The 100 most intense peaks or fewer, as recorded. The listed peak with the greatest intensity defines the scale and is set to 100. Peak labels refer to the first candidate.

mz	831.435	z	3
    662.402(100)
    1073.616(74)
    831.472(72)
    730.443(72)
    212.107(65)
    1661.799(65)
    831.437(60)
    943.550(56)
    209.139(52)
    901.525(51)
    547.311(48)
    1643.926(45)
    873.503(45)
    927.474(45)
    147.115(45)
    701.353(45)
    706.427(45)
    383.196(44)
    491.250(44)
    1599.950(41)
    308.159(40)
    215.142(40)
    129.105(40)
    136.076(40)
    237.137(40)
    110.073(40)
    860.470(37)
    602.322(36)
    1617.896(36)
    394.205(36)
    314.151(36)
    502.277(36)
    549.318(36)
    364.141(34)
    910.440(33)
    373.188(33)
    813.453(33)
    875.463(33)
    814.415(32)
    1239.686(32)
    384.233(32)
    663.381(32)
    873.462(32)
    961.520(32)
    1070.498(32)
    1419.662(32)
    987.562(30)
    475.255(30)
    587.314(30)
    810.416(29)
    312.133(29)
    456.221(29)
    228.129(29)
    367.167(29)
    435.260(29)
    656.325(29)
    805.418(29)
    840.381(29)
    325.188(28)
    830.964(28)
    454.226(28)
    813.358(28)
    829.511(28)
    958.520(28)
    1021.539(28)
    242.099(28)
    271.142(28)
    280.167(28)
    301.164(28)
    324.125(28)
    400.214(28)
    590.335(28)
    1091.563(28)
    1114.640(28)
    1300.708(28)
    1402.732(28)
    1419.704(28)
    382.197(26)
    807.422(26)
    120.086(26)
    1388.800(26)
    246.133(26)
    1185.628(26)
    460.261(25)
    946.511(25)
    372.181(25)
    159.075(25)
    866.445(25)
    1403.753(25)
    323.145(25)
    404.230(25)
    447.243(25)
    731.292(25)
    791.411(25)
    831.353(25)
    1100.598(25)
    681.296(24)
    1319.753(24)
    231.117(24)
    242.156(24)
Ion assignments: 147.12 y1 +K, 404.23 y3 +WA, 246.13 y4++ +S, 590.34 y5 +V, 860.47 y8 +GNV, 961.52 y9 +T, 1419.70 y13, 810.42 y15++ +LS, 237.14 b2 +HV, 549.32 b5 +VVN, 662.40 b6 +L, 873.50 b8 +PN, 1073.62 b10 +LS, 129.11 y1-H2O, 701.35 y13-H2O++, 209.14 a2, 271.14 int(GNV), 325.19 int(NLP), 373.19 int(VSW), 110.07 Imm-H
Proposed peptides:
1. HVVVNLPNLSPTMETGNVVSWAK | confident
Modifications: none; Molecular formula: C111H178N30O33S; Theoretical neutral mass: 2491.2893 Da; Intensity explained: 23%; Backbone bonds with an ion: 11 of 22; Residues whose order the peaks leave open: H1-V2, V3-N5, P7-N8, L9-S10, P11-E14, G16-V18, W21-A22

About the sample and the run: Origin (species): Taenia hydatigena. The sample was digested using trypsin. What were the spectra measured on? TripleTOF 5600.